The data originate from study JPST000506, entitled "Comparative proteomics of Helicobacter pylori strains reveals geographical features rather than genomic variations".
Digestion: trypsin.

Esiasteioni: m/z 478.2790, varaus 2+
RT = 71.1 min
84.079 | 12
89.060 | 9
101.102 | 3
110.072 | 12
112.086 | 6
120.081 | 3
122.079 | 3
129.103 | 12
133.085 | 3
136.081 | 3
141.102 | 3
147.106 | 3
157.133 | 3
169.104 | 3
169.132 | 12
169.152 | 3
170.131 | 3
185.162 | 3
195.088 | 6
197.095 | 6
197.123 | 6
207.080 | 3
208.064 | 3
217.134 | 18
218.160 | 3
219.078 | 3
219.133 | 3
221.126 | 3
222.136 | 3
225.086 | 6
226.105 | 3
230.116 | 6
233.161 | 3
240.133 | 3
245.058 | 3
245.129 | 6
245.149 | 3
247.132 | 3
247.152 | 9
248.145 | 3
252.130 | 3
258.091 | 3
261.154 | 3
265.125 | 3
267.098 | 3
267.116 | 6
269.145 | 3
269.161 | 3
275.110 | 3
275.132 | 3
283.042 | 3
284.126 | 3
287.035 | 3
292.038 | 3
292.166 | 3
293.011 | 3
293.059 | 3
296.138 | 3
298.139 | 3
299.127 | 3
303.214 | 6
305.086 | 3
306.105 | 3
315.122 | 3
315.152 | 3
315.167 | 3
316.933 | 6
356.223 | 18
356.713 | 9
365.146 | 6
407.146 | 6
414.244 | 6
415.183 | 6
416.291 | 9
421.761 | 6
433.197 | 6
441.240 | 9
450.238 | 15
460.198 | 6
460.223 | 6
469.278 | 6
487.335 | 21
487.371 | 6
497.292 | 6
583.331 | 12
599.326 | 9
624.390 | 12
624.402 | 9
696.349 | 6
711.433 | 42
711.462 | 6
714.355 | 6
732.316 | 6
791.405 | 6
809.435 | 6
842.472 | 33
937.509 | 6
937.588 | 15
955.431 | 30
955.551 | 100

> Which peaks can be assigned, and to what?
303.21 y2
416.29 y3
487.34 y4
624.39 y5
711.43 y6
356.22 y6++
842.47 y7
245.13 b2
809.44 b7
129.10 y1-H2O
226.11 b4-H2O++
791.41 b7-H2O
217.13 a2
469.28 parent-H2O++
955.55 parent
296.14 internal SHA
84.08 imm(K-NH3)
110.07 imm(H)
112.09 imm(R-NH3)

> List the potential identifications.
* LMSHALRK	99%